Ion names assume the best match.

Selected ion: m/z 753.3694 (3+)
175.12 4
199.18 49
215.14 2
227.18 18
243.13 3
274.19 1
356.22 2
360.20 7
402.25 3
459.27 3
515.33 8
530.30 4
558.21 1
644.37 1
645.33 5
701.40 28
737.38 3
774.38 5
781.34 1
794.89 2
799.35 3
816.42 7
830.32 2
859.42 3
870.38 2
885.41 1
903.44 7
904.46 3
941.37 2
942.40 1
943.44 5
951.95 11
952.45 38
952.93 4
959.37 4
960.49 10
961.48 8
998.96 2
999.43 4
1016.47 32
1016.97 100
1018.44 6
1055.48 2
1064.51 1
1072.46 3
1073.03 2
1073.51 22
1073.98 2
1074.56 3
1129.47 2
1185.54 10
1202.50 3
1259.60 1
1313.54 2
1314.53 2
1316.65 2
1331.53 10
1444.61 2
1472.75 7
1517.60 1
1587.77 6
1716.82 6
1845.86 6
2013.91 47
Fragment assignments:
ion	m/z
y1 +R	175.12
y2 +V	274.19
y3 +Q	402.25
y4 +L	515.33
y5 +E	644.37
y6 +G	701.40
y7 +D	816.42
y13	1316.65
y14 +R	1472.75
y15 +D	1587.77
y16 +E	1716.82
y17 +E	1845.86
y18 2+ +G	951.95
y19 2+ +E	1016.47
b2 +II	227.18
b3 +E	356.22
b11	1185.54
y19-H2O	2013.91
b16-NH3 2+	799.35
a2	199.18
IE-CO internal	215.14
IE internal	243.13
Top hit: IIEGEEDRGGELGSDGELQVR
Probability correct: 99%
Other possibilities: none
Error: +1.8 ppm; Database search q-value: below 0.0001; Taxon: Sordaria macrospora
Looks chimeric with: SPDEELGAAENEDEEDAVGGAR, charge 3, m/z 753.99; its peaks: y4 360.20, y5 459.27, y6 530.30, y7 645.33, y8 774.38, b9 870.38, b10 999.43, y10 1018.44

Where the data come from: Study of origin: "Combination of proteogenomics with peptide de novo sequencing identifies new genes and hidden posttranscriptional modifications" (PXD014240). Species: Sordaria macrospora. Experimental condition: strain: R19027 (wild type); genotype: wild type; genome: PRJNA391581; material: mycelium; time: 7 days; medium: BMM liquid medium; method: trypsin digestion, pH 8. Cleaved with trypsin.